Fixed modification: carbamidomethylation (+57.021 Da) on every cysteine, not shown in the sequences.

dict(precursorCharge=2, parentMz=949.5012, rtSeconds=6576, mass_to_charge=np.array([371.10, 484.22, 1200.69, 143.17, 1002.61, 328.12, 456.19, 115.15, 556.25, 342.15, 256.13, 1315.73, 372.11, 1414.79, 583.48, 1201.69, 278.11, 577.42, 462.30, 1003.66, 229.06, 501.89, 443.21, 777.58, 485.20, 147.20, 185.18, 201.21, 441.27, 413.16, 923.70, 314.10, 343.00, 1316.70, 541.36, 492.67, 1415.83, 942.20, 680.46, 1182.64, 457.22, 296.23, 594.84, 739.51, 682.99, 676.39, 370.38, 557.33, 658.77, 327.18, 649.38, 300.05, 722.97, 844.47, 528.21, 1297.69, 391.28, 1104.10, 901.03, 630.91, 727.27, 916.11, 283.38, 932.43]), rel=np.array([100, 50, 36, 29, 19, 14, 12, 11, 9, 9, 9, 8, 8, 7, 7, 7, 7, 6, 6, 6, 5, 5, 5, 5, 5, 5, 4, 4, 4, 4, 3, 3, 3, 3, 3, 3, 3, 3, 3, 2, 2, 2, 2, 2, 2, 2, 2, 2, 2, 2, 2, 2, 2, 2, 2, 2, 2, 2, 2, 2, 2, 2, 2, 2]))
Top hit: (+43.01)-VLDIVDPTPQTVDALMK
Probability correct: 90%
Could also be: none
Mods: carbamylation on the N-terminus | Formula: C83H140N20O28S | Calculated mass: 1896.9867 Da | Mass error: +0.6 ppm | Cleavages seen: 13 of 16 | Source protein: Small ribosomal subunit protein uS10 (rpsJ, A9W4Q0) | Location: 73-89 | Observed mass: 1896.988 Da | Stretches of unproven order: P7-T8, P9-T11
What each peak is:
371.10	b3
484.22	b4
1200.69	y11
143.17	b1
1002.61	y9
456.19	a4
115.15	a1
256.13	b2
1315.73	y12
372.11	b3 isotope
1414.79	y13
583.48	b5
1201.69	y11 isotope
278.11	y2
577.42	y5
462.30	y4
1003.66	y9 isotope
501.89	y9^2
485.20	b4 isotope
147.20	y1
1316.70	y12 isotope
1415.83	y13 isotope
680.46	b6-H2O
1182.64	y11-H2O
676.39	y6
1297.69	y12-H2O
391.28	y3

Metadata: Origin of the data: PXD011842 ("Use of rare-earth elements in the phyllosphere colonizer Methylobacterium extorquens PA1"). Organism(s): Methylorubrum extorquens PA1. Experimental condition: strain: PA1; material: bacterial cells. The digesting enzyme was trypsin. Spectra from Orbitrap Fusion, fragmentation method HCD. Low-resolution MS/MS; allow 0.5 m/z on fragment masses.